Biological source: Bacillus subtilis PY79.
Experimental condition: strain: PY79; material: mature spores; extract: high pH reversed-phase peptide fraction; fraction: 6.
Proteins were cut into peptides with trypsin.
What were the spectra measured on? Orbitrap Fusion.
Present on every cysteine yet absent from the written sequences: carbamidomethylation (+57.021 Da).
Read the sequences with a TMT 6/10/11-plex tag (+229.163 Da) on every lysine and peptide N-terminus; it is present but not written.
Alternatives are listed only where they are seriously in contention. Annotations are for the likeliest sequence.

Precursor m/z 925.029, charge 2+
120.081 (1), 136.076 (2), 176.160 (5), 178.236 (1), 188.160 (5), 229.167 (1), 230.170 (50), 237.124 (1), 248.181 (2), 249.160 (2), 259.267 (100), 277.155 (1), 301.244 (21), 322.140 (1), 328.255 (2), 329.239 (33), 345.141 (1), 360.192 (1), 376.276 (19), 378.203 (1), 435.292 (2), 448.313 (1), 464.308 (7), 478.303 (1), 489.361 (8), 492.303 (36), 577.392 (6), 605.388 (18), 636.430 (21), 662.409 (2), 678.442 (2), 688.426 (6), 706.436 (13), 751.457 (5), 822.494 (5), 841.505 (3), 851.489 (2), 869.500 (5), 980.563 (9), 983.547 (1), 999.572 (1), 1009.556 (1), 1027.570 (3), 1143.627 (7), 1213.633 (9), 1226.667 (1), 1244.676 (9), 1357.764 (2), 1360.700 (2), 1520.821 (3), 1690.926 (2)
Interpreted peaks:
  376.276 y1
  489.361 y2
  636.430 y3
  751.457 y4
  822.494 y5
  980.563 y7
  1143.627 y8
  1244.676 y9
  1357.764 y10
  1520.821 y11
  329.239 b1
  492.303 b2
  605.388 b3
  706.436 b4
  869.500 b5
  1027.570 b7
  1213.633 b9
  1360.700 b10
  1226.667 y9-H2O
  688.426 b4-H2O
  851.489 b5-H2O
  1009.556 b7-H2O
  301.244 a1
  464.308 a2
  577.392 a3
  678.442 a4
  841.505 a5
  999.572 a7
  249.160 int(YI-CO)
  277.155 int(YI)
  322.140 int(TYG)
  345.141 int(GTAD)
  360.192 int(YIT-H2O)
  378.203 int(YIT)
  120.081 Imm-F
  136.076 Imm-Y
  230.170 intact tag
Call: VYITYGTADFLK [secure, 99%]
Formula: C83[13C]8H139N15[15N]2O23
Intensity explained: 72%
Bond coverage: 10 of 11
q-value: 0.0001
From protein: Heme-degrading monooxygenase HmoB (hmoB, P38049)
Residues: 3-14
Organism: Bacillus subtilis
Residues whose order the peaks leave open: G6-T7